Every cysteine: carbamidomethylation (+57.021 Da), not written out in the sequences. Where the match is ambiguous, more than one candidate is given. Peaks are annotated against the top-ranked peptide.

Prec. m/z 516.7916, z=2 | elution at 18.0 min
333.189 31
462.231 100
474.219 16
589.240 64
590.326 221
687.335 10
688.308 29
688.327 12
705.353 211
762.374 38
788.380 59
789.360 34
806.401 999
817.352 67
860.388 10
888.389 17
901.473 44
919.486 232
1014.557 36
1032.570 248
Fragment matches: y3 (333.19); y4 (462.23); y5 (590.33); y6 (705.35); y7 (806.40); y8 (919.49); y6-NH3 (688.33); y8-H2O (901.47); parent (1032.57); int TDKE (474.22)
Sequence: IITDKETGR
Match probability: 0.99
Modifications: none | Elemental formula: C43H77N13O16 | Theoretical neutral mass: 1031.5611 Da | Error: +7.3 ppm | Explained intensity: 85% | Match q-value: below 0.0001 | From protein: RNA-binding protein (D1631_10345, A0A3M7TI25) | Position in protein: 32-40 | Protein's organism: Chryseobacterium nematophagum | Stretches of unproven order: T7-R9

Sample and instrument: The origin of the sample is Chryseobacterium nematophagum. The sample: material: culture supernatant (secreted proteins); genotype: wild type; time: overnight culture; extract: TCA precipitation. Protein cleavage by trypsin. Instrument used: timsTOF HT.